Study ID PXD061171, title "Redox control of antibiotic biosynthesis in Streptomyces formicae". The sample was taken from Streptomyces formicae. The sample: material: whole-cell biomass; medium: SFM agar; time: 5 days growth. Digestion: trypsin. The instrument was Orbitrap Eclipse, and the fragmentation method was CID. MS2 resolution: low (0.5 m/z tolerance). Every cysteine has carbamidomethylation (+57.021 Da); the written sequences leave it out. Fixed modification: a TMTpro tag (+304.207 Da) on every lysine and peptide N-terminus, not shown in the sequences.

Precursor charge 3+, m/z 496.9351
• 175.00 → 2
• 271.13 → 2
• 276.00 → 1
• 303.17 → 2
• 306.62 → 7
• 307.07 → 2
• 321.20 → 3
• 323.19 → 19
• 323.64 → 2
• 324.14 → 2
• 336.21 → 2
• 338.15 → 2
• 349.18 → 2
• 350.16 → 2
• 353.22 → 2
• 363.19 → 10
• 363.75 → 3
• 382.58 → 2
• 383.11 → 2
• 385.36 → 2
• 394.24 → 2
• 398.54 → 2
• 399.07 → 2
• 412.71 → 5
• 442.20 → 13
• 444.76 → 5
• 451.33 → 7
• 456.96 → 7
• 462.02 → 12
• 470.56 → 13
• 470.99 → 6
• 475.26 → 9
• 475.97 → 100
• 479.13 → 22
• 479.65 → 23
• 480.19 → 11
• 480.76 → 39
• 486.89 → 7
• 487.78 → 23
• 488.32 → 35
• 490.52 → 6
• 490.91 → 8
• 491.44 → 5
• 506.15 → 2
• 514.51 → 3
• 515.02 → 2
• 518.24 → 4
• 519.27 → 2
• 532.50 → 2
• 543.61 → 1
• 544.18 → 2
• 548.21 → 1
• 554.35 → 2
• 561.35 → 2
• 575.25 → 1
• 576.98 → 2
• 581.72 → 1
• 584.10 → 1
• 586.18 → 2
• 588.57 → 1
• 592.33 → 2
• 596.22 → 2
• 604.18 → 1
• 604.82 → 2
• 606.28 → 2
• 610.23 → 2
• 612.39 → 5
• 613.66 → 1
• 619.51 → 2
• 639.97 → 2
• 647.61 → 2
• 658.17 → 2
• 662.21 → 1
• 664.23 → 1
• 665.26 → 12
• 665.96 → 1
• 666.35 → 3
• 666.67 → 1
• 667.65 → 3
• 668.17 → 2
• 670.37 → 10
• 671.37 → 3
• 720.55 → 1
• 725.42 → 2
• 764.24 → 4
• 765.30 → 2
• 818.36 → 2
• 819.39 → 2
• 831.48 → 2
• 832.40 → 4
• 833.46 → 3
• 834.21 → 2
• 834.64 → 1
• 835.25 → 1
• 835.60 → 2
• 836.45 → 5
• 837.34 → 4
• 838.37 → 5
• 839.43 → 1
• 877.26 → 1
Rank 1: HVAIVM[Oxidation]DGNGR
Match confidence: fairly high, 90%
Modified residues: oxidation on M6
Mass error: -0.3 ppm
Bond coverage: 5 of 10
Organism: Streptomyces formicae
Observed mass: 1487.783 Da
Residues the ladder does not order: V2-A3, D7-R11
Peaks accounted for:
ion	m/z
b1	442.20
y6	665.26
b4^2	363.19
b3	612.39
y5	518.24
y7	764.24
y7+i	765.30